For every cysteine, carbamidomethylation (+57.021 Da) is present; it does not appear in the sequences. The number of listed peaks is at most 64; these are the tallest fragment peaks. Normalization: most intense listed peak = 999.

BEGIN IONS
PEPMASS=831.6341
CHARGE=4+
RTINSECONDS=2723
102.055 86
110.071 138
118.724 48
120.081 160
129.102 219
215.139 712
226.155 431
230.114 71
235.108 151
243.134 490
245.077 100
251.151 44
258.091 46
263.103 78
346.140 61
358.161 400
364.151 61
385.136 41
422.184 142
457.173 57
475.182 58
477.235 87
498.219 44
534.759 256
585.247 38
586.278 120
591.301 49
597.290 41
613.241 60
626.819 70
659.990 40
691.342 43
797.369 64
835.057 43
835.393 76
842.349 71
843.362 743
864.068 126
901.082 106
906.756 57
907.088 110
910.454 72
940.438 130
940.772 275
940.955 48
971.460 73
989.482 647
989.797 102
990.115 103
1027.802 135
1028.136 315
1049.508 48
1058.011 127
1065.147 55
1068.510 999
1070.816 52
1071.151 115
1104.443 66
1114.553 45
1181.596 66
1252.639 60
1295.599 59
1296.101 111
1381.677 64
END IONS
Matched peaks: 102.06 = imm(E), 110.07 = imm(H), 120.08 = imm(F), 215.14 = a2+, 226.16 = internal-PK, 230.11 = internal-TQ, 235.11 = internal-DF-CO, 243.13 = b2+, 245.08 = internal-ED, 251.15 = internal-LH, 258.09 = internal-PC, 263.10 = internal-DF, 346.14 = internal-DFT-H2O, 358.16 = b3+, 364.15 = internal-DFT, 385.14 = internal-PGDD, 422.18 = y7++, 498.22 = internal-PGDDL, 534.76 = y9++, 586.28 = y5+, 591.30 = y10++, 597.29 = internal-PGDDLV, 626.82 = y11++, 659.99 = y18+++, 691.34 = y12++, 835.06 = y22+++, 835.39 = y22+++ M+1, 843.36 = y7+, 864.07 = y23+++, 906.76 = y24+++, 907.09 = y24+++ M+1, 940.44 = y25+++, 940.77 = y25+++ M+1, 940.96 = y17++, 971.46 = y8+, 989.48 = y18++, 1027.80 = y27+++, 1028.14 = y27+++ M+1, 1058.01 = y19++, 1068.51 = y9+, 1070.82 = y28+++, 1071.15 = y28+++ M+1, 1114.55 = y20++, 1181.60 = y10+, 1252.64 = y11+, 1295.60 = y23++, 1296.10 = y23++ M+1, 1381.68 = y12+
Candidate sequences: {"IEDFTQSCDLHPGDDLVEALPKPCPGCPR": "99%"}
Mods: only the fixed ones
Matched intensity: 87%
Protein match: HMW kininogen-II (Kng2, Q6S9I3)
Location: 240-268
Organism: Mus musculus
Precursor neutral mass: 3322.507 Da
Order not shown by the fragments: C8-D9, G13-V17, P23-C24, P25-R29

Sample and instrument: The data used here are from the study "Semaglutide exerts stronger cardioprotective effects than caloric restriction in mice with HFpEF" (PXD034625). The sample was taken from Mus musculus. Sample conditions: material: blood plasma. enzyme=trypsin. Ion dissociation was performed by HCD.